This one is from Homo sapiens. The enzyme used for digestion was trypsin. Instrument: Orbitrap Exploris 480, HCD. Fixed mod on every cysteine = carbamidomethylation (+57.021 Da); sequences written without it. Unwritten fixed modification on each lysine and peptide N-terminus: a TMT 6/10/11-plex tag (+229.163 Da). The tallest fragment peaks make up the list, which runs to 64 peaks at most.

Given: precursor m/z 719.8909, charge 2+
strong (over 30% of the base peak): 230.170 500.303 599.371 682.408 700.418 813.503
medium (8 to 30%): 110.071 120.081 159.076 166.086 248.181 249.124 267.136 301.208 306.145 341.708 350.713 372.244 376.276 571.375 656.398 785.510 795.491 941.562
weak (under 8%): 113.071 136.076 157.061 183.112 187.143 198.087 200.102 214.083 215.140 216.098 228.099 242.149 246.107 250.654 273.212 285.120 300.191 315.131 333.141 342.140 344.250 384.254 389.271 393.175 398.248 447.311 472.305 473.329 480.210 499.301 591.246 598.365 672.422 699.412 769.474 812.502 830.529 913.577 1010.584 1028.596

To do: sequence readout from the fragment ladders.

Precursor neutral mass is 1437.767 Da (m/z 719.8909, charge state 2+).

b-ion ladder, read starting at the N-terminus, from a single proton (1.007):
b1 301.208: +300.201 = A with the terminal +229.16
b2 372.244: +71.036 = A
b3 500.303: +128.059 = Q
b4 599.371: +99.068 = V
b5 700.418: +101.047 = T
b6 813.503: +113.085 = L/I
b7 941.562: +128.059 = Q
b8 1028.596: +87.034 = S
Delta (MH+ - H2O - last b): 392.17 = a gap of unknown composition

Putting the steps together: AAQVTLQS<gap 392.17>. This is not a full sequence. L stands for leucine or isoleucine, which have the same mass.

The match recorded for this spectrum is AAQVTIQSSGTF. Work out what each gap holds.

392.17 = SGTF (calculated 392.170)
Its calculated mass is 1437.767 Da, and the precursor gives 1437.767.

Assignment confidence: 99%
Fragment ions:
b5 700.418
b3 500.303
b4 599.371
b5-H2O 682.408
b6 813.503
intact tag 230.170
b7 941.562
y1 166.086
b6-H2O 795.491
y3-H2O 306.145
immonium F 120.081
b2 372.244
y2-H2O 249.124
y2 267.136
a4 571.375
internal-GT 159.076
b1 301.208
a6 785.510
a3 472.305
b8 1028.596
internal-QS-H2O 198.087
a5 672.422
y4-H2O 393.175
internal-SGT 246.107
internal-IQ 242.149
y5-H2O 480.210
internal-QS 216.098
b8-H2O 1010.584
internal-SSGT 333.141
internal-TI-CO 187.143
internal-TI 215.140
a1 273.212
internal-AQ 200.102
a2 344.250
internal-SGT-H2O 228.099